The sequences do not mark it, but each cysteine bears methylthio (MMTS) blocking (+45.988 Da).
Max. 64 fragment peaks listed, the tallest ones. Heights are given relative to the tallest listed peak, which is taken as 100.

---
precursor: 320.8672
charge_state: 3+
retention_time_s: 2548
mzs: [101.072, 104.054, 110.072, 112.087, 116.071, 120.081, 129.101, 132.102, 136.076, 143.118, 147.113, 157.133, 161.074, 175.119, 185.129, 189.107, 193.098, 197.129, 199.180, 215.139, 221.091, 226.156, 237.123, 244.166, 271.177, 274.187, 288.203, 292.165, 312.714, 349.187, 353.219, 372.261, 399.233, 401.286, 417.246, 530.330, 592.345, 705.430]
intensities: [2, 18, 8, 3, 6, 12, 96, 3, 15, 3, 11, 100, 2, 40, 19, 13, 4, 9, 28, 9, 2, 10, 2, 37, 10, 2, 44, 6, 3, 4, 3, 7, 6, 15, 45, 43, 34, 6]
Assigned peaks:
ion	m/z
y1+ +K	147.113
y2+ +P	244.166
y3+ +K	372.261
y5+ +GY	592.345
y6+ +L	705.430
y6++	353.219
b2+ +AL	185.129
y1-H2O+	129.101
y2-H2O+	226.156
b8-NH3++	399.233
a2+	157.133
int. GYK	349.187
immonium Y	136.076
Sequences that fit:
1) ALALGYKPK [0.99]
Chemical formula: C46H77N11O11; Error: -0.7 ppm; Explained intensity: 51%; Backbone bonds with an ion: 6 of 8; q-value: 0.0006; Observed mass: 959.580 Da

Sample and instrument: Source species: Gallus gallus. Sample conditions: strain: specific-pathogen-free White Leghorn; material: spleen; time: 4 days post-infection. The protease here was trypsin. The mass spectrometer used for acquisition was Q Exactive.